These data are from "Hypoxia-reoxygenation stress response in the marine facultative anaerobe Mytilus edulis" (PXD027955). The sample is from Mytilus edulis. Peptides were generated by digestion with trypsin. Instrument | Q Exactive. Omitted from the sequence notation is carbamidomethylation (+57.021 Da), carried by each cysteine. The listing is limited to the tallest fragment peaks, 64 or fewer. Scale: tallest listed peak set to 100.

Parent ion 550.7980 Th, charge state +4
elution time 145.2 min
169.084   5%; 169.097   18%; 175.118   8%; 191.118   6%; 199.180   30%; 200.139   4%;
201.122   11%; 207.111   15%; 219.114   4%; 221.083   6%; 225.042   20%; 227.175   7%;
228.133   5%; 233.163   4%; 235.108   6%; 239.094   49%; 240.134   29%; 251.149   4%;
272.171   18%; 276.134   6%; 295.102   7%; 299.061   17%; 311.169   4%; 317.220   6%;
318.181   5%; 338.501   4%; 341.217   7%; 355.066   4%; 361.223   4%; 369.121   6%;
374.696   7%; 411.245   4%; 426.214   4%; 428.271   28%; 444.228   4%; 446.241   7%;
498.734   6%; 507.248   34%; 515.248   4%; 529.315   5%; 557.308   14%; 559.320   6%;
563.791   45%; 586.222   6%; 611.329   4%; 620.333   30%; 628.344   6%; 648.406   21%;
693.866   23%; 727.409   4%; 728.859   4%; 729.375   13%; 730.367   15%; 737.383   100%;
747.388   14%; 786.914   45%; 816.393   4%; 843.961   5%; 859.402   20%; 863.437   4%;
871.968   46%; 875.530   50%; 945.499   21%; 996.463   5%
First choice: APAAFGLVSFLLHEGFDRPR
Probability correct: 99%
PTMs: none
Formula: C103H154N28O26
Theoretical neutral mass: 2199.1589 Da
Precursor mass error: +1.8 ppm
Bonds covered: 14 of 19
Order not shown by the fragments: A1-P2, G6-L7, H13-E14, G15-D17
Fragment ions:
169.084   5% (n/a); 169.097   18% (b2+); 175.118   8% (y1+); 191.118   6% (int. AF-CO); 199.180   30% (int. LL-CO); 200.139   4% (n/a);
201.122   11% (n/a); 207.111   15% (int. SF-CO); 219.114   4% (int. AF); 221.083   6% (n/a); 225.042   20% (n/a); 227.175   7% (int. LL);
228.133   5% (n/a); 233.163   4% (n/a); 235.108   6% (int. SF); 239.094   49% (n/a); 240.134   29% (b3+); 251.149   4% (int. LH);
272.171   18% (y2+); 276.134   6% (int. AFG); 295.102   7% (n/a); 299.061   17% (n/a); 311.169   4% (b4+); 317.220   6% (n/a);
318.181   5% (int. FGL); 338.501   4% (y8+++); 341.217   7% (n/a); 355.066   4% (n/a); 361.223   4% (n/a); 369.121   6% (n/a);
374.696   7% (n/a); 411.245   4% (y3-NH3+); 426.214   4% (n/a); 428.271   28% (y3+); 444.228   4% (n/a); 446.241   7% (n/a);
498.734   6% (y8-NH3++); 507.248   34% (y8++); 515.248   4% (n/a); 529.315   5% (n/a); 557.308   14% (int. PAAFGL); 559.320   6% (n/a);
563.791   45% (y9++); 586.222   6% (n/a); 611.329   4% (y10-H2O++); 620.333   30% (y10++); 628.344   6% (b7+); 648.406   21% (n/a);
693.866   23% (y11++); 727.409   4% (b8+); 728.859   4% (n/a); 729.375   13% (y6-H2O+); 730.367   15% (y6-NH3+); 737.383   100% (y12++);
747.388   14% (y6+); 786.914   45% (y13++); 816.393   4% (n/a); 843.961   5% (n/a); 859.402   20% (y7-NH3+); 863.437   4% (n/a);
871.968   46% (y15++); 875.530   50% (n/a); 945.499   21% (y16++); 996.463   5% (y8-NH3+)